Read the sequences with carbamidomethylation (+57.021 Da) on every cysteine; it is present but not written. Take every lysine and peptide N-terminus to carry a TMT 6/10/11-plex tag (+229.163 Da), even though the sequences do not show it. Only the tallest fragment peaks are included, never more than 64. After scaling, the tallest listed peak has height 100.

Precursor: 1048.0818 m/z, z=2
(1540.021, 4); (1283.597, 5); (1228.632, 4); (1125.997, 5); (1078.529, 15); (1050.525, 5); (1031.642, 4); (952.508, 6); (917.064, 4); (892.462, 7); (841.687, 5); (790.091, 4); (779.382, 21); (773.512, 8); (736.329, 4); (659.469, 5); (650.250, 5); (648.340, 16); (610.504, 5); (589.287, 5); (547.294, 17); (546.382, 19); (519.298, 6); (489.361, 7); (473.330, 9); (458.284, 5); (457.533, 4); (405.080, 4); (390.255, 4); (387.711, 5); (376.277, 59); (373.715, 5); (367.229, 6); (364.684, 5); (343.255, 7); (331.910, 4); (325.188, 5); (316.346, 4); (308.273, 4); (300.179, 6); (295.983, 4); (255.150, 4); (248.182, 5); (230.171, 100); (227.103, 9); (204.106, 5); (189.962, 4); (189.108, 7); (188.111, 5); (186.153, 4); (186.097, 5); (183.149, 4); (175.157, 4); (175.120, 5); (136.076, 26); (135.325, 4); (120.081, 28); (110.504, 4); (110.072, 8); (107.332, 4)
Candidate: STETMIGEMINLGLK (0.99)
Calculated monoisotopic mass: 2094.1470 Da
Error: +1.0 ppm
Intensity explained: 50%
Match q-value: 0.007
From protein: Synemin (Synm, Q70IV5)
Residues: 723-737
Organism: Mus musculus
Annotation: y1 +K 376.277 | y2 +L 489.361 | y3 +G 546.382 | y4 +L 659.469 | y5 +N 773.512 | b3 +STE 547.294 | b4 +T 648.340 | b5 +M 779.382 | b6 +I 892.462 | b8 +GE 1078.529 | a2 390.255 | a3 519.298 | intact tag 230.171

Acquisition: Species: Mus musculus. Sample details: strain: C57BL/6 background; material: tibialis anterior muscle; health: mixed: healthy and Duchenne muscular dystrophy models; multiplexed genotypes: wild type, mdx, mdx52 (3 mice each); fraction: IEF fraction 48. Digestion was done with trypsin. Instrument used: Q Exactive. Fragmentation used: HCD.